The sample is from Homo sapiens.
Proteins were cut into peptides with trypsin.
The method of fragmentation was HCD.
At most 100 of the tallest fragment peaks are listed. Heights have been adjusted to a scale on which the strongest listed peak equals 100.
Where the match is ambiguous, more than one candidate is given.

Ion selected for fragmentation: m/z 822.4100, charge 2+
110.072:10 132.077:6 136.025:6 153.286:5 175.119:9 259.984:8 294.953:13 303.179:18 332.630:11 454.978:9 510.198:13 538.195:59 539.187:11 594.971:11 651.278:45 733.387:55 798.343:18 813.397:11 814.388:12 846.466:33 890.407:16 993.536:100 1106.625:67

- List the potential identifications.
  1) (+42.01)-ENDHLFLSLTEQR: 0.99

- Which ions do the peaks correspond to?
  993.54 y8, 1106.63 y9, 538.20 b4, 733.39 y6, 651.28 b5, 846.47 y7, 303.18 y2, 798.34 b6, 510.20 a4, 813.40 parent-H2O^2+, 110.07 imm H, 175.12 y1

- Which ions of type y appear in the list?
  y1, y2, y6, y7, y8 and y9.

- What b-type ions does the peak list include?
  b4, b5 and b6.

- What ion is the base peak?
  The peak at m/z 993.536 comes from y8, that is, the last 8 residues (FLSLTEQR), charge 1+.